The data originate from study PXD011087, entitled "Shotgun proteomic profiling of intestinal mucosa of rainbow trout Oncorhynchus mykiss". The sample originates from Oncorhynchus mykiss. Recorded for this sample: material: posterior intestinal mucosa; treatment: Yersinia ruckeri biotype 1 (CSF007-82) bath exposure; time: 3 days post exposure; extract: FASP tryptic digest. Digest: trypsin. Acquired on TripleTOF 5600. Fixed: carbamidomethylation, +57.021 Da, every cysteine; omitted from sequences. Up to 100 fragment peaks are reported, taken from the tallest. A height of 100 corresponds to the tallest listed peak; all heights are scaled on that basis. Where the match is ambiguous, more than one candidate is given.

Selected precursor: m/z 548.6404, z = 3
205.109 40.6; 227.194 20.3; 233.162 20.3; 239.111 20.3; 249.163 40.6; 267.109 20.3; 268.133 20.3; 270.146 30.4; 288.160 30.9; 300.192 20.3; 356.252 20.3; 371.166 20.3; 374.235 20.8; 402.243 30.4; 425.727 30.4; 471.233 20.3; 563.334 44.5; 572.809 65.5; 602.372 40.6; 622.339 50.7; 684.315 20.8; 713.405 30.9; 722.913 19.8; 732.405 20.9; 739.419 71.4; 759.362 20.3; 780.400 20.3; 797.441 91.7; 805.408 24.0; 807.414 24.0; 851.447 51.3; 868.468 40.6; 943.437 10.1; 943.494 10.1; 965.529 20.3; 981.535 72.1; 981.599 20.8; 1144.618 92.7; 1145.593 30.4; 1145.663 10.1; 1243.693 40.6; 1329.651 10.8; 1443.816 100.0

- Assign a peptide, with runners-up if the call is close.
  SLSIVYIEHTVVQR, probability 99%

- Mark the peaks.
  267.109 is int(EH), 270.146 is b3-H2O, 288.160 is b3, 300.192 is int(SIV), 402.243 is y3, 425.727 is y7-H2O++, 572.809 is y9++, 602.372 is y5, 622.339 is y10++, 713.405 is y12-H2O++, 739.419 is y6, 851.447 is y7-NH3, 868.468 is y7, 981.535 is y8, 1144.618 is y9, 1243.693 is y10, 1443.816 is y12

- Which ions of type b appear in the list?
  b3.

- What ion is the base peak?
  The ion observed at m/z 1443.816 is y12. It represents the last 12 residues (SIVYIEHTVVQR), charge 1+.

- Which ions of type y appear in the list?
  y3, y5, y6, y7, y8, y9, y10 and y12.